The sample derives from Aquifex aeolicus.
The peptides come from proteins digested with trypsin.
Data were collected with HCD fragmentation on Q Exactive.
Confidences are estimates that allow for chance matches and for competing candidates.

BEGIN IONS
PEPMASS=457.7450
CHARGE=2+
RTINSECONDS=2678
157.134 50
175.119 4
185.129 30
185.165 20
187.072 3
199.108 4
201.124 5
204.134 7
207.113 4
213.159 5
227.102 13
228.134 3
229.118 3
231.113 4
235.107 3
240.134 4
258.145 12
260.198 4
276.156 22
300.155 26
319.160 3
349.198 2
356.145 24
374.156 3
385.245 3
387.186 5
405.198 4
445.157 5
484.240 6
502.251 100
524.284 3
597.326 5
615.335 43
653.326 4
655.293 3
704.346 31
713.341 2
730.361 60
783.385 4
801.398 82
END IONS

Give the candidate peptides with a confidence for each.
IADLPEEK
How sure: 0.99

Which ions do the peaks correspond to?
157.134: a(2); 185.129: b(2); 187.072: internal-AD; 199.108: internal-PE-28; 201.124: internal-DL-28; 227.102: internal-PE; 229.118: internal-DL; 258.145: y(2)-18; 276.156: y(2); 300.155: b(3); 356.145: internal-PEE; 387.186: y(3)-18; 405.198: y(3); 484.240: y(4)-18; 502.251: y(4); 597.326: y(5)-18; 615.335: y(5); 713.341: y(6)-17; 730.361: y(6); 783.385: y(7)-18; 801.398: y(7)

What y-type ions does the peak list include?
y2, y3, y4, y5, y6 and y7.

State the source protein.
Chaperonin GroEL (groEL, O67943), residues 525 to 532.

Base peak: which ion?
The m/z 502.251 peak is y(4), meaning the last 4 residues (PEEK), charge 1+.

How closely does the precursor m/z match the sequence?
The calculated m/z is 457.7451, so the error is -0.2 ppm.